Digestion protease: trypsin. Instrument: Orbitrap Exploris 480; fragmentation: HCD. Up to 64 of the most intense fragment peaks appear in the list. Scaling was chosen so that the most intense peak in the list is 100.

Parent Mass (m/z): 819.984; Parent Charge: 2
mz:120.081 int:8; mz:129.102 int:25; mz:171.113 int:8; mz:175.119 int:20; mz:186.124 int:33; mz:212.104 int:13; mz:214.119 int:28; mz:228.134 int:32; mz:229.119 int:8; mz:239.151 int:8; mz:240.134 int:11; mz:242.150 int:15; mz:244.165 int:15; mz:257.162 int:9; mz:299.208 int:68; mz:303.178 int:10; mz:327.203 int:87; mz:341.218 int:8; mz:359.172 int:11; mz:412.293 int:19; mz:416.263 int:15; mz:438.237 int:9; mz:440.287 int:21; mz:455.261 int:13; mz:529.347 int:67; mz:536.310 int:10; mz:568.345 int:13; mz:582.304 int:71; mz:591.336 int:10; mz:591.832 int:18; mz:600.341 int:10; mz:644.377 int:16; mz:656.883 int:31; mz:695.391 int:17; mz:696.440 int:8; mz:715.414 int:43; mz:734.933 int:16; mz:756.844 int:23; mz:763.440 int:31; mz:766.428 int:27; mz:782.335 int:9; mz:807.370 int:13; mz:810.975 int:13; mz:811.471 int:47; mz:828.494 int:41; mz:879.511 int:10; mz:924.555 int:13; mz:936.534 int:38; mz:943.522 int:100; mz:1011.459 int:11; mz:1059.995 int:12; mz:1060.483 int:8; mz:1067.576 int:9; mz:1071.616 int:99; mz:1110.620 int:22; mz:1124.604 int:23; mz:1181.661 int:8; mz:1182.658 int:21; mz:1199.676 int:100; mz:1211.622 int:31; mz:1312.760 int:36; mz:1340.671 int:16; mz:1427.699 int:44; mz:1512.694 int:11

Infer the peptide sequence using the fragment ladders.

Neutral precursor mass: 1637.953 Da, from m/z 819.984 at charge 2+.

We read the y series from the C-terminus, starting from water plus a proton (19.018):
y1 175.119: +156.101 = R
y2 303.178: +128.059 = Q
y3 416.263: +113.085 = L/I
y4 529.347: +113.084 = L/I
y5 644.377: +115.030 = D
y6 715.414: +71.037 = A
y7 828.494: +113.080 = L/I
y8 943.522: +115.028 = D
y9 1071.616: +128.094 = K
y10 1199.676: +128.060 = Q
y11 1312.760: +113.084 = L/I
Subtract the last y ion from the whole peptide (MH+): 326.20 = an open gap

b series | from N-terminus | start H+ (1.007):
b2 171.113: +170.106 = perhaps A + V, or G + L/I (order unknown)
b3 228.134: +57.021 = G
b4 327.203: +99.069 = V
b5 440.287: +113.084 = L/I
b6 568.345: +128.058 = Q
b7 696.440: +128.095 = K
b8 811.471: +115.031 = D
b9 924.555: +113.084 = L/I
b? 1110.620: +186.065 = perhaps W, or A + D, or E + G (order unknown)

Together the steps give {170.106}GVLQKDLADLLQR, with each open stretch written as its mass. Each L may be isoleucine.

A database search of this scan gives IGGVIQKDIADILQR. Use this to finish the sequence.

Gap 170.106 -> IG (170.106)
Total: 1637.946 Da calculated, 1637.953 Da from the precursor.

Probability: 99%
Assignments:
175.119: y1
303.178: y2
416.263: y3
529.347: y4
644.377: y5
715.414: y6
828.494: y7
943.522: y8
1071.616: y9
536.310: y9 2+
1199.676: y10
600.341: y10 2+
1312.760: y11
656.883: y11 2+
734.933: y13 2+
763.440: y14 2+
171.113: b2
228.134: b3
327.203: b4
440.287: b5
568.345: b6
696.440: b7
811.471: b8
924.555: b9
1110.620: b11
1181.661: y10-H2O
1182.658: y10-NH3
591.336: y10-H2O 2+
591.832: y10-NH3 2+
299.208: a4
412.293: a5
810.975: parent-H2O 2+
229.119: internal-DI
242.150: internal-IQ
257.162: internal-QK
341.218: internal-VIQ
Probable second peptide in the scan: NVSESGMGLAIPFYR/2 at m/z 820.91, with b2 214.119, y4 582.304, y5 695.391, y6 766.428, y7 879.511, y8 936.534, y9 1067.576, y11 1211.622, y12 1340.671, y13 1427.699